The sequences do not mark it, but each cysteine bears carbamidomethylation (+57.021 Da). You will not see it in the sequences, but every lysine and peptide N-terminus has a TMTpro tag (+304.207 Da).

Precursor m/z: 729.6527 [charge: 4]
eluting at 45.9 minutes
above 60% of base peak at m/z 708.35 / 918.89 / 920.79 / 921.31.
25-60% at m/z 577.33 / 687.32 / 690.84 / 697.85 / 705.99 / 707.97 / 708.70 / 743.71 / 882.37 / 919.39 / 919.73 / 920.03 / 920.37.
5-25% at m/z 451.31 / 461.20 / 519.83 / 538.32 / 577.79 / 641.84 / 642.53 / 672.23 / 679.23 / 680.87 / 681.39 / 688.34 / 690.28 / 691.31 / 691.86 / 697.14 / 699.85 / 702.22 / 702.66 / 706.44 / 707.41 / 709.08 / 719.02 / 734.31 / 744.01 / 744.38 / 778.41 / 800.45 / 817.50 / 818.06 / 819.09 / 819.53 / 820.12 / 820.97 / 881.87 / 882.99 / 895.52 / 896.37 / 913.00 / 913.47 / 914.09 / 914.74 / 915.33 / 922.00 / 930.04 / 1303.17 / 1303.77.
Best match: KATEDEGSEQKIPEATNR [fairly high, 90%]
PTMs: only the fixed ones; Theoretical neutral mass: 2914.5818 Da; Share of listed intensity explained: 19%; Bond coverage: 8 of 17; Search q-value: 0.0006; Observed mass: 2914.582 Da; Stretches of unproven order: K1-E4, G7-E9, Q10-K11, P13-E14, A15-N17
Fragment assignments:
  687.32 y6+
  577.33 b5++
  743.71 b12+++
  882.37 y13++
  914.74 b17+++
  461.20 y4+
  778.41 b9++
  641.84 b6++
  817.50 y12++
  681.39 y9++
  688.34 y6+ isotope
  800.45 y7+
  519.83 b4++

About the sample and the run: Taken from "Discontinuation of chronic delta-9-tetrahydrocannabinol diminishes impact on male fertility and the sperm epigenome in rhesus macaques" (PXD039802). The sample is from Macaca mulatta. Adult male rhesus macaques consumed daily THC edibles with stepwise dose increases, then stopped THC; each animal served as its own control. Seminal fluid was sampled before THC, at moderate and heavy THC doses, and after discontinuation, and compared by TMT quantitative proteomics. Sample conditions: run type: fraction series; material: seminal fluid; mixed conditions: pre-THC, moderate THC, heavy THC and post-discontinuation samples plus pooled reference. Proteolysis: trypsin. These spectra were measured on Orbitrap Fusion. Fragment m/z values are accurate only to about 0.5.